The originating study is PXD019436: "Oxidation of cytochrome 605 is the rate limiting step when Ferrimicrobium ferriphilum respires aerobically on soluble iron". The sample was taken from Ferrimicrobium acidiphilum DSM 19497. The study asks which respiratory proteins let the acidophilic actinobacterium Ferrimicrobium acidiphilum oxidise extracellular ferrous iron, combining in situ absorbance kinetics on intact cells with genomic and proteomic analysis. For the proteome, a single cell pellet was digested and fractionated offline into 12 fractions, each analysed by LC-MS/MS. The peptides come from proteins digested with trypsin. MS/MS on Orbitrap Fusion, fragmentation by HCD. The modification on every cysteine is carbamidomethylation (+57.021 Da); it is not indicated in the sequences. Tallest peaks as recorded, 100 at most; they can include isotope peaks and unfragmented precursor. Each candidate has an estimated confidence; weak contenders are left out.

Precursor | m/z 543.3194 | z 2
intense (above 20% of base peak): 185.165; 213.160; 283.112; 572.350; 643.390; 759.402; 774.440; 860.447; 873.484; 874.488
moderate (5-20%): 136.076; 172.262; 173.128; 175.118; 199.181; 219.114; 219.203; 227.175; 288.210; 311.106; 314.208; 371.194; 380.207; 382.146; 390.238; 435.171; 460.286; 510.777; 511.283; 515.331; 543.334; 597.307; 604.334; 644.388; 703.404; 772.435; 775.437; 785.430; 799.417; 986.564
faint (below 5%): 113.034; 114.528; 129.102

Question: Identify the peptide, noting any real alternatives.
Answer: VITEAGGVAIR 99%

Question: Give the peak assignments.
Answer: y1 +R = 175.118; y5 = 515.331; y6 +G = 572.350; y7 +A = 643.390; y8 +E = 772.435; y9 +T = 873.484; y10 +I = 986.564; b2 +VI = 213.160; b3 +T = 314.208; a2 = 185.165; y7 isotope = 644.388; y9 isotope = 874.488

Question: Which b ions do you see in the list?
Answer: b2 and b3.

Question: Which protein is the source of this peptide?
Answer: Phosphomannomutase/phosphoglucomutase (algC, A0A0D8FVV0), residues 289 to 299.